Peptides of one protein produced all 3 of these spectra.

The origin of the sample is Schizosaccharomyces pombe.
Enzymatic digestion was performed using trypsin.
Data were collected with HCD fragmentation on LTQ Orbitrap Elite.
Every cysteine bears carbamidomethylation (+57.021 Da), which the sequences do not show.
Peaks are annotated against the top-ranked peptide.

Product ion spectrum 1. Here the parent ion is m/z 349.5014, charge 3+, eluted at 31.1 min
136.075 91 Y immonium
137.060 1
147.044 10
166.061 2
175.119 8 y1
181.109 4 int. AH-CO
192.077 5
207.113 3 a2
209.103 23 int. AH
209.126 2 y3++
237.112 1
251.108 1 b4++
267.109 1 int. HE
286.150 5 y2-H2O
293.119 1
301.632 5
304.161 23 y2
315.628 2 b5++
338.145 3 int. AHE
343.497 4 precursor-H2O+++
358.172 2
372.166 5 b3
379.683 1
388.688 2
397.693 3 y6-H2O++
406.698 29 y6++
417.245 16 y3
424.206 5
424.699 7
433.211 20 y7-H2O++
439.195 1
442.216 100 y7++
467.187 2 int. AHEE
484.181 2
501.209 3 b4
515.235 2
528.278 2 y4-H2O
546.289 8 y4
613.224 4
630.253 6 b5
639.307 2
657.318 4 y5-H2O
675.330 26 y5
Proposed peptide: YAHEELER (confidence 99%)

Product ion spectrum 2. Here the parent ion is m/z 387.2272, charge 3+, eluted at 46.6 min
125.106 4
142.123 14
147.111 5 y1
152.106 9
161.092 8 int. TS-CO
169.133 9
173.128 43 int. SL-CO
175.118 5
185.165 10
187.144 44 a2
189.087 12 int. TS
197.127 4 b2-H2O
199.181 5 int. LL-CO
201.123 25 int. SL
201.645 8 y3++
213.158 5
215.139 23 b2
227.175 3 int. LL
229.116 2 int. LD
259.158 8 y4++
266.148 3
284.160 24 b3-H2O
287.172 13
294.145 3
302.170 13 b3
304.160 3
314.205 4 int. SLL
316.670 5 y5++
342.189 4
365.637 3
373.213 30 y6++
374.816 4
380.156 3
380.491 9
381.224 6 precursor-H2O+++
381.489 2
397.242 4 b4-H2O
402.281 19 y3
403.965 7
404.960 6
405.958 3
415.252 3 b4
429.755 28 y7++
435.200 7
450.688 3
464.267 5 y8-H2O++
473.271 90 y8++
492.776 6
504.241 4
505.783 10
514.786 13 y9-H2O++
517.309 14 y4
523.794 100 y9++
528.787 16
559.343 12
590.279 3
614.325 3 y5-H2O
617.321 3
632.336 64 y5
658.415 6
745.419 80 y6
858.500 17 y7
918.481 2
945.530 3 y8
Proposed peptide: LTSLLDDVRK (confidence 99%)

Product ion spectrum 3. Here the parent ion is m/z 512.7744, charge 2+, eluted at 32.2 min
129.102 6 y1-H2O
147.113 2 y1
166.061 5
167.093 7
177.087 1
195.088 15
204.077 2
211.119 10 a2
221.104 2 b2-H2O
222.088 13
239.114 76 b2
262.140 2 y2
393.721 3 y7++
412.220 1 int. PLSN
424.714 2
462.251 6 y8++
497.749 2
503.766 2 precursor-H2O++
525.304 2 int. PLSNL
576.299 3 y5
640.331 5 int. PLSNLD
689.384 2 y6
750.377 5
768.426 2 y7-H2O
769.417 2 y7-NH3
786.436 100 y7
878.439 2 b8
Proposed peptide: THPLSNLDK (confidence 99%)

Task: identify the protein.
Pre-mRNA-splicing factor sap61 (sap61, O59706).

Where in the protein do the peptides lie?
YAHEELER (11-18), THPLSNLDK (197-205), LTSLLDDVRK (305-314).

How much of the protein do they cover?
Coverage: 27 of 492 residues, 5%.